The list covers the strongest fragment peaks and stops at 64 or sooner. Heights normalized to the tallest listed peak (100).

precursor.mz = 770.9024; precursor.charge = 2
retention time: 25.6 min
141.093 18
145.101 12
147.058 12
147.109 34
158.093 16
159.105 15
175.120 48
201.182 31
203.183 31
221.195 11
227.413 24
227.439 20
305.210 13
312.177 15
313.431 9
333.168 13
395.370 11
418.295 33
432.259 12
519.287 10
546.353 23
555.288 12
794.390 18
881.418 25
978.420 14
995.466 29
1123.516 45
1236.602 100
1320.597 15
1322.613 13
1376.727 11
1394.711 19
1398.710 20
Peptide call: (itraq8)-LQNSC(pam)TSSVAR
Confidence in the match: 0.70
Alternatives: other (confidence 0.30)
Precursor neutral mass: 1539.790 Da
Peak labels: {"175.12": "y1", "1123.52": "y10", "418.30": "b1", "995.47": "y9", "881.42": "y8", "546.35": "b2", "794.39": "y7", "158.09": "y1-17", "978.42": "y9-17", "432.26": "y4", "519.29": "y5"}

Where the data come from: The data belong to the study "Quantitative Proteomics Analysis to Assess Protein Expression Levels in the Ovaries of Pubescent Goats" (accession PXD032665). organism=Capra hircus. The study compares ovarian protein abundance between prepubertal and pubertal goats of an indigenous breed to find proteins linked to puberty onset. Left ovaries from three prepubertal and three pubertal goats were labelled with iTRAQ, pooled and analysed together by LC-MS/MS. Sample conditions: strain: Anhui white goat; material: ovary; itraq mix: prepubertal and pubertal ovaries. The protein sample was treated with trypsin for digestion. Acquisition was done on Q Exactive HF.